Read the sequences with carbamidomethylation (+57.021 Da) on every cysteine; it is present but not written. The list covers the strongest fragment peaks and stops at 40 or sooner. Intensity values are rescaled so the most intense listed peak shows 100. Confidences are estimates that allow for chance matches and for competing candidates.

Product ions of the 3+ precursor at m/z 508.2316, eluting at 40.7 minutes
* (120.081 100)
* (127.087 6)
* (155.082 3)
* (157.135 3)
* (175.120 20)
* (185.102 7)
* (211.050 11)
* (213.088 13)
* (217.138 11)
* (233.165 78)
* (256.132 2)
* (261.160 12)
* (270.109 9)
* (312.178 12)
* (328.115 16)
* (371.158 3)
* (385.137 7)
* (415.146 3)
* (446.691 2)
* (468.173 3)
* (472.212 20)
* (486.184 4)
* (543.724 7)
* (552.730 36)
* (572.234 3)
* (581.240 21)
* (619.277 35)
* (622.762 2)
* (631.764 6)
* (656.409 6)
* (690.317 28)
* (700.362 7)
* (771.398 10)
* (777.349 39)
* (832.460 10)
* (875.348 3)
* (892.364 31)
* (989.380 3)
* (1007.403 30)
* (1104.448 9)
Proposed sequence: FITGPDDSAFCHR, probability 0.99
Modified residues: only the fixed ones
Monoisotopic mass: 1521.6671 Da
Precursor error: +3.9 ppm
Protein match: DUF1737 domain-containing protein (BruAb2_0352, Q579A1)
Species: Brucella abortus
Ion assignments: y1 = 175.120; y2 = 312.178; y3 = 472.212; y4 = 619.277; y5 = 690.317; y6 = 777.349; y7 = 892.364; y7^2+ = 446.691; y8 = 1007.403; y9 = 1104.448; y9^2+ = 552.730; y10^2+ = 581.240; y11^2+ = 631.764; b2 = 261.160; y7-17 = 875.348; y8-18 = 989.380; y9-18^2+ = 543.724; y10-18^2+ = 572.234; y11-18^2+ = 622.762; a2 = 233.165; internal GP-28 = 127.087; internal GP = 155.082; internal PD = 213.088; internal TGP = 256.132; internal GPD = 270.109; internal PDD = 328.115; internal TGPD = 371.158; internal GPDD = 385.137; internal PDDS = 415.146; internal PDDSA = 486.184; imm F = 120.081

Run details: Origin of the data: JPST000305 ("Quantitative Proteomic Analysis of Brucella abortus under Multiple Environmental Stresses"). Species: Brucella abortus. Sample conditions: strain: 104-M; material: cells. The protease here was trypsin. Analysis was carried out on Q Exactive.